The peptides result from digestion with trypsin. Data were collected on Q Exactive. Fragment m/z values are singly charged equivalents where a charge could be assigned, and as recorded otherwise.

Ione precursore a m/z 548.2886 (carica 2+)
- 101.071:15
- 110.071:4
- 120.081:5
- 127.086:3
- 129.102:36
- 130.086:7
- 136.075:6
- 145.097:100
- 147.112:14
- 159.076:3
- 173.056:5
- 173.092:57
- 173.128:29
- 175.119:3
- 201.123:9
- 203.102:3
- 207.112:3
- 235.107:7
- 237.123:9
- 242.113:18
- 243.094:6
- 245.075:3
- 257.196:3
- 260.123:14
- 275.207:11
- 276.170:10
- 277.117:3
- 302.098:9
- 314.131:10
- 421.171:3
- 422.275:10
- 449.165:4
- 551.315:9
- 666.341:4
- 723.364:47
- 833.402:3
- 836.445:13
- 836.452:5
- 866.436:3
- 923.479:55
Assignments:
ion	m/z
imm. F	120.081
y1-H2O	129.102
y1-NH3	130.086
a2	145.097
y1	147.112
internal AS	159.076
internal GD	173.056
b2	173.092
internal SL-CO	173.128
internal SL	201.123
b3-H2O	242.113
internal DE	245.075
y2-H2O	257.196
b3	260.123
y2	275.207
internal FK	276.170
internal EF	277.117
internal GDE	302.098
y3	422.275
internal GDEF	449.165
y4	551.315
y5	666.341
y6	723.364
y7	836.452
y8	923.479
Interpretation: TASLGDEFKK
Estimated probability: 99%
Close rivals: none in contention
Modified residues: none; Elemental formula: C48H78N12O17; Calculated mass: 1094.5608 Da; Error: +1.7 ppm; Explained intensity: 84%; Cleavages seen: 8 of 9; Neutral mass: 1094.563 Da; Order not fixed by the main ion series: T1-A2